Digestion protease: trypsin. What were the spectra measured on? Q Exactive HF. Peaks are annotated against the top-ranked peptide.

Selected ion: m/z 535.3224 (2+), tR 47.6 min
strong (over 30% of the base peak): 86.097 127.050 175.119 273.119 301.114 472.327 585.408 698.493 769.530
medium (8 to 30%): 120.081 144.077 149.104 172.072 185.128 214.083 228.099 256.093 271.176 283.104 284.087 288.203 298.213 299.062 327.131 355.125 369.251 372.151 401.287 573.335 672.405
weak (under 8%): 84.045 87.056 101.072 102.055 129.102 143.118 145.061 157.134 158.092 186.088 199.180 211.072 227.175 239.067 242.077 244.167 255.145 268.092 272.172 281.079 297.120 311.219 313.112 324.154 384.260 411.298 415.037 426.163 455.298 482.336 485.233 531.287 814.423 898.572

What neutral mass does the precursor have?
First m/z − 1.00728, then × 2: 1068.630 Da.

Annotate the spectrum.
  769.53 y7+
  585.41 y5+
  698.49 y6+
  472.33 y4+
  86.10 imm(L/I)
  301.11 b2+
  273.12 a2+
  175.12 y1+
  355.13 b3-NH3+
  144.08 a1+
  284.09 b2-NH3+
  172.07 b1+
  298.21 ALI internal
  372.15 b3+
  271.18 y2-NH3+
  283.10 b2-H2O+
  401.29 y3+
  369.25 ALIA internal
  288.20 y2+
  185.13 AL internal
  102.06 imm(E)
  384.26 y3-NH3+
  898.57 y8+
  158.09 y1-NH3+
  227.18 LI internal
  84.05 imm(E-H2O)
  199.18 LI-CO internal
  455.30 y4-NH3+
  157.13 AL-CO internal
  411.30 LIAL internal
  87.06 imm(N)
  485.23 b4+

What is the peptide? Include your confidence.
[Carbamidomethyl]-NEALIALLR
Chance of being right: 85%

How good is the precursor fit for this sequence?
Calculated m/z: 535.3218; error: +1.0 ppm.

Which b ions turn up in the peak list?
b1, b2, b3 and b4.

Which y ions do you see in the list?
y1, y2, y3, y4, y5, y6, y7 and y8.